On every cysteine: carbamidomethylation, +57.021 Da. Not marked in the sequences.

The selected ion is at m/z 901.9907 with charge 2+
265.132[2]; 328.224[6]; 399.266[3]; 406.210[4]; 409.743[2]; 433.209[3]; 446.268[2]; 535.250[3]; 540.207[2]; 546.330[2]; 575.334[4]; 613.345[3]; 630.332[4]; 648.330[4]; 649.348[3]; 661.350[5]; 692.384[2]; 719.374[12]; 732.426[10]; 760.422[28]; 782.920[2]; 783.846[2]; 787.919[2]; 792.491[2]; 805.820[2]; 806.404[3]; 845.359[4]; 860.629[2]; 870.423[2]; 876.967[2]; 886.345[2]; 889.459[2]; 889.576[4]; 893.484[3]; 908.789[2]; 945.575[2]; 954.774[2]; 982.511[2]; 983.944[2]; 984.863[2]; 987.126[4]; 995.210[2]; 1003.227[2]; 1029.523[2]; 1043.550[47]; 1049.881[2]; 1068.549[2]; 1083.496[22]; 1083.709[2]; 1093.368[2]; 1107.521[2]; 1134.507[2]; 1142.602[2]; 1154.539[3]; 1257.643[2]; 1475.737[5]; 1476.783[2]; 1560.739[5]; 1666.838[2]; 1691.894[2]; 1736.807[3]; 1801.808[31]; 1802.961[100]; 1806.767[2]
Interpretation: LK(+86.04)AFDVPIEEGPVFR, weak, 40%
Precursor neutral mass: 1801.967 Da
Peak assignments:
* 328.224 = b2
* 399.266 = b3
* 433.209 = internal-AFDV
* 546.330 = b4
* 575.334 = y5
* 661.350 = b5
* 732.426 = a6
* 760.422 = b6
* 806.404 = b14-NH3++
* 893.484 = prec-NH3++
* 1043.550 = y9
* 1142.602 = y10
* 1257.643 = y11
* 1475.737 = y13
* 1802.961 = prec

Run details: Sample species: Mus musculus. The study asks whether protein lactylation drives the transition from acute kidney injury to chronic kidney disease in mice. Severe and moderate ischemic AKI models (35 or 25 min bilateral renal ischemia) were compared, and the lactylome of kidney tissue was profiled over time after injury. The sample: material: kidney. Peptides were generated by digestion with trypsin. Source instrument: timsTOF Pro. Where isotope peaks gave a fragment's charge, it was converted to its singly charged m/z.